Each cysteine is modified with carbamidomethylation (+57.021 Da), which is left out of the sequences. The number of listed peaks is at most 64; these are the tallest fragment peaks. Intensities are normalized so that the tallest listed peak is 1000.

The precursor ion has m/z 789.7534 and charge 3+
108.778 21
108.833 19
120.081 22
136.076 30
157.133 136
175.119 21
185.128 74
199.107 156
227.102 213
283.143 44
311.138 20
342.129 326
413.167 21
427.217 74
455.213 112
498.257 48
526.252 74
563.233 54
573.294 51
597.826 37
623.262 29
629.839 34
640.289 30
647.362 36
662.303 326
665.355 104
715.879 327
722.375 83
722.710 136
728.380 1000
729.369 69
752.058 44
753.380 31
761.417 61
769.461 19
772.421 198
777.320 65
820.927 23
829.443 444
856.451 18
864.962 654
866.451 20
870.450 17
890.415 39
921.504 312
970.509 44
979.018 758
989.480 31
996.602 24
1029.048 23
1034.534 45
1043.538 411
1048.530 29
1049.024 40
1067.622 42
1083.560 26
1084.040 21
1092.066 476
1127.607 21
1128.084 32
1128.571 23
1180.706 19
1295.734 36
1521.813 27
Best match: LAPEDLANLTALRVLDVGGNCR (confidence 99%)
Formula: C100H171N31O33S; Theoretical neutral mass: 2366.2376 Da; Mass error: +0.3 ppm; Matched intensity: 85%; Bond coverage: 17 of 21; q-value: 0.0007
Ion assignments: {"a(2)+": 157.133, "y(1)+": 175.119, "b(2)+": 185.128, "internal PE-CO": 199.107, "internal PE": 227.102, "internal PED": 342.129, "internal APED": 413.167, "internal PEDL": 455.213, "a(5)+": 498.257, "b(5)+": 526.252, "y(5)+": 563.233, "y(10)++": 573.294, "y(11)++": 629.839, "internal PEDLAN": 640.289, "y(6)+": 662.303, "y(12)++": 665.355, "y(13)++": 715.879, "y(20)+++": 728.380, "y(21)+++": 752.058, "y(14)++": 772.421, "y(15)-NH3++": 820.927, "y(15)++": 829.443, "y(16)-NH3++": 856.451, "y(16)++": 864.962, "y(8)+": 890.415, "y(17)++": 921.504, "y(18)-NH3++": 970.509, "y(18)++": 979.018, "y(9)+": 989.480, "y(19)-H2O++": 1034.534, "y(19)++": 1043.538, "y(20)-NH3++": 1083.560, "y(20)++": 1092.066}

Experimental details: Recorded for this sample: run type: standard; material: synthetic tryptic peptide pool. Precursors were fragmented using HCD; instrument: Orbitrap Fusion ETD. Origin: chemical peptide synthesis.